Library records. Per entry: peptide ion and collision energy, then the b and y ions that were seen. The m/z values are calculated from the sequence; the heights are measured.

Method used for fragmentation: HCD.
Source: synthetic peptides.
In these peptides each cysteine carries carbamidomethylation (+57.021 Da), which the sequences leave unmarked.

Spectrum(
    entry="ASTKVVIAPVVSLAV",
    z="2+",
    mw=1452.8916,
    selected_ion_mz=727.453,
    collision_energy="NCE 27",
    data=[(118.086, 23, "y1"), (189.123, 212, "y2"), (302.207, 87, "y3"), (385.742, 68, "b8²⁺"), (388.219, 33, "b4"), (389.239, 79, "y4"), (434.269, 759, "b9²⁺"), (483.803, 597, "b10²⁺"), (487.287, 94, "b5"), (488.308, 62, "y5"), (533.337, 773, "b11²⁺"), (576.853, 786, "b12²⁺"), (586.356, 191, "b6"), (633.395, 79, "b13²⁺"), (668.914, 192, "b14²⁺"), (684.429, 201, "y7"), (699.440, 590, "b7"), (755.466, 148, "y8"), (770.477, 1000, "b8"), (966.598, 542, "b10"), (967.619, 208, "y10"), (1065.667, 267, "b11"), (1066.687, 98, "y11"), (1152.699, 298, "b12"), (1265.783, 54, "b13")]
)

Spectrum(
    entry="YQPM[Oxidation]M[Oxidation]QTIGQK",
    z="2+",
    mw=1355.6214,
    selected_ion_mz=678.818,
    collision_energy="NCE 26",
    data=[(147.113, 13, "y1"), (275.171, 4, "y2"), (292.129, 272, "b2"), (332.193, 35, "y3"), (445.277, 10, "y4"), (484.731, 4, "y8²⁺"), (533.257, 1000, "y9²⁺"), (536.217, 2, "b4"), (546.325, 11, "y5"), (597.286, 11, "y10²⁺"), (674.383, 6, "y6"), (811.311, 2, "b6"), (821.419, 20, "y7"), (968.454, 12, "y8"), (1025.443, 5, "b8"), (1065.507, 445, "y9"), (1210.523, 2, "b10")]
)

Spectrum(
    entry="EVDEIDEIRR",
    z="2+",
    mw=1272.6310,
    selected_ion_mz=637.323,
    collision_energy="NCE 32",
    data=[(175.119, 453, "y1"), (229.118, 99, "b2"), (331.220, 32, "y2"), (344.145, 79, "b3"), (344.690, 57, "y5²⁺"), (401.233, 285, "y6²⁺"), (444.304, 113, "y3"), (465.754, 1000, "y7²⁺"), (473.188, 175, "b4"), (523.267, 218, "y8²⁺"), (572.801, 325, "y9²⁺"), (573.347, 256, "y4"), (586.272, 26, "b5"), (688.374, 116, "y5"), (701.299, 46, "b6"), (801.458, 46, "y6"), (830.341, 14, "b7"), (930.500, 23, "y7"), (943.425, 3, "b8"), (1045.527, 64, "y8"), (1099.527, 112, "b9")]
)

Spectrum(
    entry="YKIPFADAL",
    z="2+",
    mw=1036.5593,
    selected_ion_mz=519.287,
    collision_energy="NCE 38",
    data=[(132.102, 1000, "y1"), (203.139, 478, "y2"), (292.166, 688, "b2"), (325.189, 53, "b5²⁺"), (405.250, 720, "b3"), (418.221, 22, "b7²⁺"), (502.302, 60, "b4"), (536.271, 37, "y5"), (633.324, 203, "y6"), (649.371, 93, "b5"), (720.408, 81, "b6"), (746.408, 32, "y7"), (835.435, 123, "b7"), (874.503, 22, "y8"), (906.472, 49, "b8")]
)

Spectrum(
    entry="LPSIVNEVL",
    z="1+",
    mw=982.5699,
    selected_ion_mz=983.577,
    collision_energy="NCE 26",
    data=[(298.176, 231, "b3"), (411.260, 358, "b4"), (510.329, 582, "b5"), (573.324, 126, "y5"), (624.372, 253, "b6"), (753.414, 1000, "b7"), (852.483, 984, "b8"), (870.493, 96, "y8")]
)